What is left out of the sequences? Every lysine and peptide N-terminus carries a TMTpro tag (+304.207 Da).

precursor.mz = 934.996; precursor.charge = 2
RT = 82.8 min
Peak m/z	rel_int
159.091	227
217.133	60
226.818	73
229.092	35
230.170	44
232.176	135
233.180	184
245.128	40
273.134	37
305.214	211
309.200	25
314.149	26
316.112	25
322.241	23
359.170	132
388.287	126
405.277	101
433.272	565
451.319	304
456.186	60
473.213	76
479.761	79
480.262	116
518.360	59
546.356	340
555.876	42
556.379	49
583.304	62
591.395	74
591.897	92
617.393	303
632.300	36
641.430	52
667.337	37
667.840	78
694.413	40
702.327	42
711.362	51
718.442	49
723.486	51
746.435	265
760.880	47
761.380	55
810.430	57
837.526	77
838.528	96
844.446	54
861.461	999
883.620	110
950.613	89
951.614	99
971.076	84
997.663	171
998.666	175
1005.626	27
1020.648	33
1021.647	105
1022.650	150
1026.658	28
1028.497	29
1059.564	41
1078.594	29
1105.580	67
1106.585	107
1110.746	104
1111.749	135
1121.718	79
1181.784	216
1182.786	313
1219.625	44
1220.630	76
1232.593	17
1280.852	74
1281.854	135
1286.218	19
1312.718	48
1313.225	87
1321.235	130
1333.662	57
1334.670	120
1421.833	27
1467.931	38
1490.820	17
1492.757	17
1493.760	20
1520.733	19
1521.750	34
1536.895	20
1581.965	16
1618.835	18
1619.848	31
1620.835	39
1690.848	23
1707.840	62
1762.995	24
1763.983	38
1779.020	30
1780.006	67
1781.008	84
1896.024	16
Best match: YDQVMSFGWK
How sure: probable, 90%
PTMs: only the fixed ones
Chemical formula: C75[13C]14H131N15[15N]4O22S
Calculated mass: 1867.9788 Da
Intensity explained: 11%
Bonds covered: 7 of 9
Annotation: 451.319 y1; 159.091 immonium W; 305.214 tag ion; 583.304 b2; 810.430 b4; 711.362 b3; 1059.564 y6; 694.413 y3; 1028.497 b6; 1232.593 b8
Likely interfering peptide: QLAEDPFNNWVALNKK, charge 3, m/z 933.87; its peaks: 546.356 b2; 617.393 b3; 746.435 b4; 861.461 b5; 883.620 y2; 997.663 y3; 1105.580 b7; 1110.746 y4; 1181.784 y5; 1219.625 b8; 1280.852 y6; 1333.662 b9

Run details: The proteins underwent trypsin digestion. The instrument was Orbitrap Fusion Lumos.